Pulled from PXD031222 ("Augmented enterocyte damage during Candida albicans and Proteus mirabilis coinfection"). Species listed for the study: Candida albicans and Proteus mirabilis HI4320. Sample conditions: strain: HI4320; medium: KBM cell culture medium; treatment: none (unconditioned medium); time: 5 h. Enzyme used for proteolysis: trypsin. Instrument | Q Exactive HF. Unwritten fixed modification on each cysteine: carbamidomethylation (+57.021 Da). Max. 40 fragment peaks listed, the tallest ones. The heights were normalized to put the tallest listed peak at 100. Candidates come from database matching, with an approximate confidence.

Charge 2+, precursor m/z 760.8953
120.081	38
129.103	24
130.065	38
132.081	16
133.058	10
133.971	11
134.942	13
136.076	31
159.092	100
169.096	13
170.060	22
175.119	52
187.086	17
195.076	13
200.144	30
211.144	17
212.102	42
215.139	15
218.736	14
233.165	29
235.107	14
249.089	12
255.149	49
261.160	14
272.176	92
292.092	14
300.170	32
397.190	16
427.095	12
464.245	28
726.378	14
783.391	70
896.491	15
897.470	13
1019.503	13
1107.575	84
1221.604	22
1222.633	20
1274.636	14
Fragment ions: {"y1": 175.119, "y4": 464.245, "y6": 726.378, "y7": 783.391, "y8": 896.491, "y10": 1107.575, "y11": 1221.604, "b2": 300.170, "b3-NH3": 397.190, "a2": 272.176, "internal NP": 212.102, "imm Y": 136.076, "imm W": 159.092}
Sequence: WLNPNLGYVTTSR - 0.99
Modified residues: none
Bonds covered: 7 of 12
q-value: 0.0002
Species: Proteus mirabilis
Termini: one end was not made by the enzyme
Order not fixed by the main ion series: W1-L2, P4-N5, Y8-V9, T10-S12